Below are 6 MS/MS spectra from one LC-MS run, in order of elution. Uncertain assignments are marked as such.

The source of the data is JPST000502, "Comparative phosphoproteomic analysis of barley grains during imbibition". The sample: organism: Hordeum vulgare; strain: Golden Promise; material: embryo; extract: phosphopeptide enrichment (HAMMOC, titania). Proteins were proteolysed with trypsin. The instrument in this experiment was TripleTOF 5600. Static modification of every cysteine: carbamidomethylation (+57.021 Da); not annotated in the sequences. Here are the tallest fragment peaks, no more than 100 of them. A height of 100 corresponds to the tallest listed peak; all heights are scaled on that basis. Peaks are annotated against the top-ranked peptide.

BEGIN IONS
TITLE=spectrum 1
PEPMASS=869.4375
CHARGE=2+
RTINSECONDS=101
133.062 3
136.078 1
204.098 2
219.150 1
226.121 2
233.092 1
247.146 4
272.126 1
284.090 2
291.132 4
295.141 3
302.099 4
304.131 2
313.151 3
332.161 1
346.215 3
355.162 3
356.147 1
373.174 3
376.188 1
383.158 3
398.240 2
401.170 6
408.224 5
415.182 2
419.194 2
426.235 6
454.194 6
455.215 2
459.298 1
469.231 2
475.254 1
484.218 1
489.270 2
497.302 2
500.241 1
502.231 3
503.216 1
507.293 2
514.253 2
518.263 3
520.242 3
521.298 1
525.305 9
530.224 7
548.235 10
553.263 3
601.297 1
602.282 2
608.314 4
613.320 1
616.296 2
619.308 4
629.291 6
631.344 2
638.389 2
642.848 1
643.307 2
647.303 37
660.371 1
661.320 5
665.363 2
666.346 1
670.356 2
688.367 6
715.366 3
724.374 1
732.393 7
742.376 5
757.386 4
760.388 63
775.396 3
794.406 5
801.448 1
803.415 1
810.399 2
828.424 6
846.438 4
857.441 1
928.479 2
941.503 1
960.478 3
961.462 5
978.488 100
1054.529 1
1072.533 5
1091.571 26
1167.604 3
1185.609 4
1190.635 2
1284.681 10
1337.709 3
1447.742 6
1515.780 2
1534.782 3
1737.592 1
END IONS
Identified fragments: no assignments
Top candidate: no peptide assigned

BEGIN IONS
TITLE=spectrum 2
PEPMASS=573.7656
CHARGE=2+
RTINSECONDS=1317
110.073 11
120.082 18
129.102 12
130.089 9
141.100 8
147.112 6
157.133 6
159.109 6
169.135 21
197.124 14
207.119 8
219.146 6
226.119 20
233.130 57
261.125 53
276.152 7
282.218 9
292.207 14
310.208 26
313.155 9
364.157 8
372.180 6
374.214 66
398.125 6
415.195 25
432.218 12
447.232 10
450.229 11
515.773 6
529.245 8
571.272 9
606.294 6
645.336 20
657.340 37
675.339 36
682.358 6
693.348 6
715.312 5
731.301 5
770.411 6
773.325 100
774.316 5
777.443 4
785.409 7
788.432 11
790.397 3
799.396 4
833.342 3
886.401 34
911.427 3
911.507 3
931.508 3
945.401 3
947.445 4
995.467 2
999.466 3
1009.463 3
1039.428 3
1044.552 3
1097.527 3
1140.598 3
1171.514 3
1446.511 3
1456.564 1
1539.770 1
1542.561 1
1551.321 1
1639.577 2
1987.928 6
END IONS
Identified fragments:
ion	m/z
y1	147.112
y6	773.325
y7	886.401
b2	261.125
b3	374.214
y1-H2O	129.102
y1-NH3	130.089
y4-H3PO4	450.229
y6-H3PO4	675.339
y7-H3PO4	788.432
a2	233.130
internal PQ	226.119
imm F	120.082
Top candidate: M[Oxidation]LLPQS[Phospho]SFK
Conf.: less likely, 30%
Alternatives: M[Oxidation]LLPQSS[Phospho]FK [less likely, 15%]
The peaks do not settle the modification site.

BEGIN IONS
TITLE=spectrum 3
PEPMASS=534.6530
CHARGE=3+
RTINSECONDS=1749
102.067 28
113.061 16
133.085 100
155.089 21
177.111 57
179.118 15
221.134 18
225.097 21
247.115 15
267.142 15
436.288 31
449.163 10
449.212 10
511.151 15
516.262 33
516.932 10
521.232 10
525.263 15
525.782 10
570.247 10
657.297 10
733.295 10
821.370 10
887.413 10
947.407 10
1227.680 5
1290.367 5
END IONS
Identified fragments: no assignments
Top candidate: unassigned

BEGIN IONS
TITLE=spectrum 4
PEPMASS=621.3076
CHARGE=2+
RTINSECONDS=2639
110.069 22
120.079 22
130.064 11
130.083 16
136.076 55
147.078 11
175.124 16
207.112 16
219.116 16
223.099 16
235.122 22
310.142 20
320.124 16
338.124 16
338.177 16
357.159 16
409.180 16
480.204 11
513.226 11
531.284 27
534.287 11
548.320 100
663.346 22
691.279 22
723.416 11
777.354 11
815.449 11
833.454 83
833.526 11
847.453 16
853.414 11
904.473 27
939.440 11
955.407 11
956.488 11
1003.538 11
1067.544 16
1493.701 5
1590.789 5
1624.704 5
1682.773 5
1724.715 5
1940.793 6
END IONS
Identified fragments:
ion	m/z
y2	338.177
y4	548.320
y5	663.346
y7	833.454
y8	904.473
y9	1067.544
y9++	534.287
b4	409.180
y4-NH3	531.284
y7-H2O	815.449
b3-H2O	320.124
a2	147.078
a3	310.142
imm Y	136.076
Top candidate: SSYAGLDPLYR
Conf.: more likely than not, 80%

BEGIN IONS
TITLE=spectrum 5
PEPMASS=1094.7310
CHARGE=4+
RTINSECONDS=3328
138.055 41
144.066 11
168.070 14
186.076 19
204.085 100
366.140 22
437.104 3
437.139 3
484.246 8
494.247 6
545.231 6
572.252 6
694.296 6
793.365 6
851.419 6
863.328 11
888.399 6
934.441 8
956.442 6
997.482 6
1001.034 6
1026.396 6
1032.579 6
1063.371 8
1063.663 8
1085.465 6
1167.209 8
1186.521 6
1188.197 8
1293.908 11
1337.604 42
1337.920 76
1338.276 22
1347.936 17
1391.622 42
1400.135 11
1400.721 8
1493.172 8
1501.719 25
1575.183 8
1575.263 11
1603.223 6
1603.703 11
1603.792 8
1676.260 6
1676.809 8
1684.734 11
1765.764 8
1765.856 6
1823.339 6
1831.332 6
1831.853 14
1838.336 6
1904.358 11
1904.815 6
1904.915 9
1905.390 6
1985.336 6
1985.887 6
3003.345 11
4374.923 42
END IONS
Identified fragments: no assignments
Top candidate: no peptide assigned

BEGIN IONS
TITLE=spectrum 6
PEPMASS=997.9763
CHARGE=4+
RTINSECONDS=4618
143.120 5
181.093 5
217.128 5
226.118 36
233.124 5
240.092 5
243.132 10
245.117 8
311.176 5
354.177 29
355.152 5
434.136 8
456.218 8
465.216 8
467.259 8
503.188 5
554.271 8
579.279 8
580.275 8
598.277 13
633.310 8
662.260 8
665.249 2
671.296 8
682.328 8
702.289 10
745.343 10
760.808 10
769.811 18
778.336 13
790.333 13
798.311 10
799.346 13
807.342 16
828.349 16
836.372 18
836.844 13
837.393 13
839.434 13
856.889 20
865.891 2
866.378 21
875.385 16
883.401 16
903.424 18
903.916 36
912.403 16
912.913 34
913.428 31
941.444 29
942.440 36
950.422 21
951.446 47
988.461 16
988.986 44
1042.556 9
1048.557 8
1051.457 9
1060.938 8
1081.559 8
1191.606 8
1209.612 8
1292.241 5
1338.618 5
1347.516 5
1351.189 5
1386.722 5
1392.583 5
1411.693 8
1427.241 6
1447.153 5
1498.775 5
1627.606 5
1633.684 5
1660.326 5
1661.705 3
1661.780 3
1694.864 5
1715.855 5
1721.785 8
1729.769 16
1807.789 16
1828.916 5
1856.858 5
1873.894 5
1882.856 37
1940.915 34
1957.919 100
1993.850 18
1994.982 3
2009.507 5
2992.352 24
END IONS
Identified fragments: no assignments
Top candidate: no reliable match